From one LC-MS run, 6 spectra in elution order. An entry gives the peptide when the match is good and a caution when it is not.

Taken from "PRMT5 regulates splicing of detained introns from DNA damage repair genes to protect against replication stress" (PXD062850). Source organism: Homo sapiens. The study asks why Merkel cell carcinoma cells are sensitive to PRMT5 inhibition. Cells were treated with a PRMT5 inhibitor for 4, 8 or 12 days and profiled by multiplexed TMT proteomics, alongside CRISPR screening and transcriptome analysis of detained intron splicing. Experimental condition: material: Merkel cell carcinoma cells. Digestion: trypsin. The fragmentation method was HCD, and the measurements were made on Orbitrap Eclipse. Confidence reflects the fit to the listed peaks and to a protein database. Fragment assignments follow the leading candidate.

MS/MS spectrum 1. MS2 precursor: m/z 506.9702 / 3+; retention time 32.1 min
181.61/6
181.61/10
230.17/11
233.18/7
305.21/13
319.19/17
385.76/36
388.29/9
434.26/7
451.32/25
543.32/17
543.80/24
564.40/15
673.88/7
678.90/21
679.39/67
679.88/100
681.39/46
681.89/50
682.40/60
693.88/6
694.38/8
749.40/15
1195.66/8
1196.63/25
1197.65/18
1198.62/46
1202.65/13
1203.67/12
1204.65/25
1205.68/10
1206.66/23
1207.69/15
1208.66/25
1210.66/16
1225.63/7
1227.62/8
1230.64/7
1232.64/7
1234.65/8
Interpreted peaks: no assignments
What it could be: unknown

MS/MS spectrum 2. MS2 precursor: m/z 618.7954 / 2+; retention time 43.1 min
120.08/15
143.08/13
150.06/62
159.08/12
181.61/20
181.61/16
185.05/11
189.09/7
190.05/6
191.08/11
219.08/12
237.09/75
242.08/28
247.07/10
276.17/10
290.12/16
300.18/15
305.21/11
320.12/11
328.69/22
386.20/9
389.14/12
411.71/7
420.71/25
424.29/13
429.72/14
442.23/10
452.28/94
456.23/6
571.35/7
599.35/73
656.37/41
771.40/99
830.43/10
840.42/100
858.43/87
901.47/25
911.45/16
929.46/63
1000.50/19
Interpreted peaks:
imm(F) 120.08
internal-AA 143.08
y1+ 150.06
internal-SA 159.08
y2-H2O+ 219.08
y2+ 237.09
y3-H2O+ 290.12
whole tag 305.21
internal-FGD 320.12
a1+ 424.29
b1+ 452.28
a2+ 571.35
b2+ 599.35
b3+ 656.37
b4+ 771.40
a5+ 830.43
b5-H2O+ 840.42
b5+ 858.43
a6+ 901.47
b6-H2O+ 911.45
b6+ 929.46
b7+ 1000.50
What it could be:
- [+304.2071]-FFGDSAASM, probability 99%
Monoisotopic mass: 1235.5817 Da
Residues the ladder does not order: none

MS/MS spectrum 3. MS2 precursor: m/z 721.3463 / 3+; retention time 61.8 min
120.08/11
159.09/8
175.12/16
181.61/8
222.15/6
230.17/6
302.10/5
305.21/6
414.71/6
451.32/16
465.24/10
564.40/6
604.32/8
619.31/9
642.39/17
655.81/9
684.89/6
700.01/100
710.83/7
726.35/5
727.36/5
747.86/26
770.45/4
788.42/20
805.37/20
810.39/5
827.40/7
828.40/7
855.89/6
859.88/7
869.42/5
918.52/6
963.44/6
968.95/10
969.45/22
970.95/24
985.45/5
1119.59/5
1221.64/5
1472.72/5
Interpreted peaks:
imm(W) 159.09
y1+ 175.12
whole tag 305.21
b3-CH4SO+ 604.32
precursor-CH4SO+++ 700.01
y11++ 747.86
y5+ 788.42
y12++ 805.37
y13++ 855.89
What it could be:
- [+304.2071]-M[+15.9949]TDQEAIQDLWQWR plus a sodium ion in place of a proton (+21.982 Da), site not determined, probability 40%
- anything else, probability 60%

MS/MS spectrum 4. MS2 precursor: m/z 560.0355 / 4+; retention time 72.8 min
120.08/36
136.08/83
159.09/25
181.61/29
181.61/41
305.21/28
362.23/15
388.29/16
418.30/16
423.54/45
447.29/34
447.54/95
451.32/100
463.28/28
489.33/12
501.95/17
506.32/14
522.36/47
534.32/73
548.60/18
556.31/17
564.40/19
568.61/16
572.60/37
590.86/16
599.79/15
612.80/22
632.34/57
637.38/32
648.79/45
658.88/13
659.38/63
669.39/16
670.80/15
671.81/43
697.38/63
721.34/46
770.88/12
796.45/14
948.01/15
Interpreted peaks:
imm(F) 120.08
imm(Y) 136.08
whole tag 305.21
b1+ 362.23
y1+ 451.32
b2+ 463.28
a3+ 506.32
y2+ 522.36
b3+ 534.32
y3+ 637.38
a4+ 669.39
y8++ 671.81
b4+ 697.38
y9++ 721.34
y10++ 770.88
b5+ 796.45
What it could be:
- [+304.2071]-GTAYVVYEDIFDAK[+304.2071] plus a calcium ion in place of two protons (+37.947 Da), site not determined, probability 90%

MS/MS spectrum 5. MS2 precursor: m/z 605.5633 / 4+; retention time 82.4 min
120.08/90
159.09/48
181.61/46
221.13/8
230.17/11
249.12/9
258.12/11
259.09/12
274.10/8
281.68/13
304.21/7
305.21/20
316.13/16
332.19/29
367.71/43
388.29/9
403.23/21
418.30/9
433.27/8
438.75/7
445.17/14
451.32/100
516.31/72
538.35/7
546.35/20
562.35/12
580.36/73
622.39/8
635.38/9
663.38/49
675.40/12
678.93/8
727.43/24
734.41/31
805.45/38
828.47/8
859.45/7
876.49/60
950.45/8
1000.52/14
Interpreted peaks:
imm(F) 120.08
imm(W) 159.09
internal-TF-CO 221.13
internal-TF 249.12
internal-AW 258.12
internal-EE 259.09
internal-GDT 274.10
y2-H2O++ 281.68
whole tag 305.21
internal-WE 316.13
internal-WEE 445.17
y1+ 451.32
b2+ 516.31
y2-H2O+ 562.35
y2+ 580.36
a3+ 635.38
b3+ 663.38
y3+ 727.43
b4+ 734.41
b5+ 805.45
y4+ 828.47
b6+ 876.49
y6+ 1000.52
What it could be:
- [+304.2071]-PNFAAAWEEVGDTFEK[+304.2071], probability 99%
Monoisotopic mass: 2418.2353 Da
Residues the ladder does not order: P1-N2, W7-V10, G11-D12

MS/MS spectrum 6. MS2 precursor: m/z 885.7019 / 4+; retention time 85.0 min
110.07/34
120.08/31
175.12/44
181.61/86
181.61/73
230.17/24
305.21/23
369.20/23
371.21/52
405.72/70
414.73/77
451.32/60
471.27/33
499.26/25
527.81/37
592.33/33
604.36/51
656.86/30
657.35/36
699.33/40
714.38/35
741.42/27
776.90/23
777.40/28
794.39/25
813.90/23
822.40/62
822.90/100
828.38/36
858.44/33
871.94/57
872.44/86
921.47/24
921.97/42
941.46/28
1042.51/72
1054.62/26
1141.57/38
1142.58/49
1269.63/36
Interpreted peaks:
imm(H) 110.07
y1+ 175.12
whole tag 305.21
y3+ 369.20
b4++ 371.21
b5-H2O++ 405.72
b5++ 414.73
b6++ 471.27
b7++ 527.81
b8++ 592.33
b3+ 604.36
b9++ 656.86
b9++ isotope 657.35
y6+ 699.33
b4+ 741.42
b12-NH3++ 813.90
b12++ 822.40
b12++ isotope 822.90
y7+ 828.38
b13++ 871.94
b13++ isotope 872.44
b14++ 921.47
b14++ isotope 921.97
y8+ 941.46
y9+ 1042.51
b7+ 1054.62
y10+ 1141.57
y10+ isotope 1142.58
y11+ 1269.63
What it could be:
- [+304.2071]-GIEHSLIEENC[+57.0215]GVVVESIQVTLEC[+57.0215]GLGHR with an M+1 precursor, probability 98%
Monoisotopic mass: 3537.7880 Da
Residues the ladder does not order: G1-E3, N10-G12, V15-I18, C24-L26, G27-H28